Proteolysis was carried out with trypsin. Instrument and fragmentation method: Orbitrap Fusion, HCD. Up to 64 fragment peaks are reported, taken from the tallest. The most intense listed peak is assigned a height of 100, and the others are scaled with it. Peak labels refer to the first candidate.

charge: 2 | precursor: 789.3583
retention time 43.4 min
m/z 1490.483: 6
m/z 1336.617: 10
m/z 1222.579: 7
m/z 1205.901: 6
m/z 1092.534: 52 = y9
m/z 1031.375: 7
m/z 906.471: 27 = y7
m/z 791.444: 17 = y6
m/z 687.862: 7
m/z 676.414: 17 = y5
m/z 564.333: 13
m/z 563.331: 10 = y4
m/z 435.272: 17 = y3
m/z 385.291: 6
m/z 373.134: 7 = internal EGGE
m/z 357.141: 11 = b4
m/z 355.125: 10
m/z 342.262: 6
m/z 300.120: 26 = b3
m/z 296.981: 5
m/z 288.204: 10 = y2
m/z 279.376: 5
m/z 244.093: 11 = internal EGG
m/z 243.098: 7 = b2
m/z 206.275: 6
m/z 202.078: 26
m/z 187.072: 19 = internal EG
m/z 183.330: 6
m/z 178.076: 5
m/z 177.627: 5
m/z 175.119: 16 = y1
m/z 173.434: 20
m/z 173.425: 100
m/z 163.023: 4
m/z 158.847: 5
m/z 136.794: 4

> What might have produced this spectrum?
[Acetyl]-AEGGEGEDDIQFLR
P(correct): 99%

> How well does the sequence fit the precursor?
The m/z calculates to 789.3575, so the error is +1.0 ppm.

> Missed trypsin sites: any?
No site was missed.

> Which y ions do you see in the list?
y1, y2, y3, y4, y5, y6, y7 and y9.

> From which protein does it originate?
Ryanodine receptor 3 isoform X1 (LOC106608253, A0ABM3F158, Salmo salar), residues 2 to 15 (shared; other genes: 1).